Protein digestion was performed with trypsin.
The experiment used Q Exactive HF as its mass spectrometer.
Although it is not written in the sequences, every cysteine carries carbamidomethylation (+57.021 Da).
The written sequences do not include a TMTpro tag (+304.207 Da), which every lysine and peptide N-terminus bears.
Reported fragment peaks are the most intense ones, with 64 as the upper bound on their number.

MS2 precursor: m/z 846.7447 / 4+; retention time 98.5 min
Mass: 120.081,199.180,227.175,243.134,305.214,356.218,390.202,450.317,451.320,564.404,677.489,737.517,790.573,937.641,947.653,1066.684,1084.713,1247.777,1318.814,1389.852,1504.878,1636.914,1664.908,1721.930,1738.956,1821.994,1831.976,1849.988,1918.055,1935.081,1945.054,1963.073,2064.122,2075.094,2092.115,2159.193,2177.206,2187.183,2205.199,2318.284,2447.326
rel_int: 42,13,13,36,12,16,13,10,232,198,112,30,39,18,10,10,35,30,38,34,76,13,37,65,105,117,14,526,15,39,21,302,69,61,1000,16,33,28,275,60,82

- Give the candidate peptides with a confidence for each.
  1) KPLHYAADCGQLEILEFLLLK - high

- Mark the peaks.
  - b13, 2092.115
- b11, 1849.988
- b12, 1963.073
- b14, 2205.199
- y1, 451.320
- y2, 564.404
- a11, 1821.994
- y3, 677.489
- b16, 2447.326
- b8, 1504.878
- a13, 2064.122
- b10, 1721.930
- b13-NH3, 2075.094
- b15, 2318.284
- imm(F), 120.081
- a12, 1935.081
- y4, 790.573
- b6, 1318.814
- b9, 1664.908
- internal LE, 243.134
- b4, 1084.713
- b7, 1389.852
- a14, 2177.206
- b5, 1247.777
- b1, 737.517
- b14-H2O, 2187.183
- b12-H2O, 1945.054
- y5, 937.641
- internal LEI, 356.218
- b11-H2O, 1831.976
- internal IL, 227.175
- a9, 1636.914
- internal IL-CO, 199.180
- internal LEF, 390.202
- cleaved tag, 305.214
- b3, 947.653
- y6, 1066.684

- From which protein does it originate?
  Myotrophin (Mtpn, P62775), residues 37 to 57.

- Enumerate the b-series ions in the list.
  b1, b3, b4, b5, b6, b7, b8, b9, b10, b11, b12, b13, b14, b15 and b16.

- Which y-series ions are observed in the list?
  y1, y2, y3, y4, y5 and y6.